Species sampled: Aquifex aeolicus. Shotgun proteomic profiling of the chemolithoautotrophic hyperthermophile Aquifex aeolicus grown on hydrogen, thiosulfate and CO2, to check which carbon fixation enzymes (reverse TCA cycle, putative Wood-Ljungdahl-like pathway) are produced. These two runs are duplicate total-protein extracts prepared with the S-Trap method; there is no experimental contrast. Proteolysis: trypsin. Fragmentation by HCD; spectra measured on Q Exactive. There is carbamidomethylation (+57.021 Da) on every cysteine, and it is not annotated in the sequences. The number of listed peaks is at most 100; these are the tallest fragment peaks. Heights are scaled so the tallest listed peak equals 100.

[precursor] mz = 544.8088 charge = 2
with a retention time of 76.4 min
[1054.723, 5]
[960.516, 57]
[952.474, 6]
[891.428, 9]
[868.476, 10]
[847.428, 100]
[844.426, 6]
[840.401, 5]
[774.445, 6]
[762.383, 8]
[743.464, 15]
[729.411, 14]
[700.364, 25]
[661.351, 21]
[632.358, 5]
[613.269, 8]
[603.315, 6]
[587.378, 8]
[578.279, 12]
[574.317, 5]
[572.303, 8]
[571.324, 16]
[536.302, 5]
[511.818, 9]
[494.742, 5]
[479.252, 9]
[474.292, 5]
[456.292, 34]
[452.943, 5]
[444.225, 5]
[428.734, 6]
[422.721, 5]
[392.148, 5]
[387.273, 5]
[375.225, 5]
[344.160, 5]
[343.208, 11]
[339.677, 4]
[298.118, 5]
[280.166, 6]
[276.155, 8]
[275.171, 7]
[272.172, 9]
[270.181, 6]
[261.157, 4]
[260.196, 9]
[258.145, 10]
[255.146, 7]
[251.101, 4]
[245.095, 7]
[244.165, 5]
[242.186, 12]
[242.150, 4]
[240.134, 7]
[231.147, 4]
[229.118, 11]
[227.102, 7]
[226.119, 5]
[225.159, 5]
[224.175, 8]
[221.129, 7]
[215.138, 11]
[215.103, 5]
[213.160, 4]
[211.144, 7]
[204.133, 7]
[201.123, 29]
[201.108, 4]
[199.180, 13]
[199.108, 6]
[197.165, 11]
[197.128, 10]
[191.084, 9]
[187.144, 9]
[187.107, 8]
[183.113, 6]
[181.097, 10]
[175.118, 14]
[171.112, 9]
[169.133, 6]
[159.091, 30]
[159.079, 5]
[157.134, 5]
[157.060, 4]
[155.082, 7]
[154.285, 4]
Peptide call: KLFEDIAPR (confident)
Modifications: none; Error: +0.4 ppm; Backbone bonds with an ion: 8 of 8; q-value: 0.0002; From protein: Large ribosomal subunit protein bL17 (rplQ, O66482); Organism: Aquifex aeolicus
Fragment ions:
175.12  y1 +R
272.17  y2 +P
343.21  y3 +A
456.29  y4 +I
571.32  y5 +D
700.36  y6 +E
847.43  y7 +F
960.52  y8 +L
242.19  b2 +KL
255.15  y2-NH3
224.18  b2-H2O
225.16  b2-NH3
392.15  int(FED)